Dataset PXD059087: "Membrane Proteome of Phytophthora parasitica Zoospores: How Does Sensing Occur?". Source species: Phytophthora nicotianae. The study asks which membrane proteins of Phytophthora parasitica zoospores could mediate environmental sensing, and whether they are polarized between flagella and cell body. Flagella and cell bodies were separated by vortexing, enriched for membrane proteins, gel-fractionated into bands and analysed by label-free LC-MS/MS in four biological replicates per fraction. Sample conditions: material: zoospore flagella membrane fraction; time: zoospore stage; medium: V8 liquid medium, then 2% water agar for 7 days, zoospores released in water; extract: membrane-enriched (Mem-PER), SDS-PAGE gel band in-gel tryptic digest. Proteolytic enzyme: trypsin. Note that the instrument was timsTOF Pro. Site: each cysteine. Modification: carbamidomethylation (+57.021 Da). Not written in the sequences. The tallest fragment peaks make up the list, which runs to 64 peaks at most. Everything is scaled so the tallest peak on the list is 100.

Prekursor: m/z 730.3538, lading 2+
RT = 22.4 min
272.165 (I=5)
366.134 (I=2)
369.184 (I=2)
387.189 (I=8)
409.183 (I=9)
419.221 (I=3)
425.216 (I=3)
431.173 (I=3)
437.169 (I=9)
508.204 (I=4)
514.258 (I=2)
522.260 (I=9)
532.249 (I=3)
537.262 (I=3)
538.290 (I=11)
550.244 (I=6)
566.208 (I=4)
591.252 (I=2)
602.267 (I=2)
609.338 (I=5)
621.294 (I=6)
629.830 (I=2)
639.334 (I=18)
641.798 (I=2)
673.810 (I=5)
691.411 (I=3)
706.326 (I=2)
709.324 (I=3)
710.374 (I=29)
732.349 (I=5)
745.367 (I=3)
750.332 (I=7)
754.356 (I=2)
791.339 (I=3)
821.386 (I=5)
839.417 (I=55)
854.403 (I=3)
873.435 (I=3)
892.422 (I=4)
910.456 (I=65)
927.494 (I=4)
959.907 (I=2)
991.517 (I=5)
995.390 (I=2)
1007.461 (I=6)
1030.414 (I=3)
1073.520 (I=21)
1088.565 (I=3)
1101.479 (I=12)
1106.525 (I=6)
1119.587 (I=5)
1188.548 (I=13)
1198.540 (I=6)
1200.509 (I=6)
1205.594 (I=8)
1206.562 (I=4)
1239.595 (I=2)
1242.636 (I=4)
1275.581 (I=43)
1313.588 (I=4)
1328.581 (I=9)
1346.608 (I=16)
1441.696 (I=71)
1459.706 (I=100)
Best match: IASDYAEATEYVK
ID confidence: 0.99
Formula: C65H98N14O24
Bond coverage: 10 of 12
Peak identities: 272.165 b3, 369.184 b4-H2O, 387.189 b4, 437.169 ASDY internal, 522.260 a5, 532.249 b5-H2O, 537.262 y9²⁺, 538.290 y4, 550.244 b5, 621.294 b6, 639.334 y5, 673.810 y12²⁺, 710.374 y6, 750.332 b7, 839.417 y7, 910.456 y8, 1073.520 y9, 1188.548 y10, 1275.581 y11, 1313.588 b12, 1346.608 y12, 1459.706 prec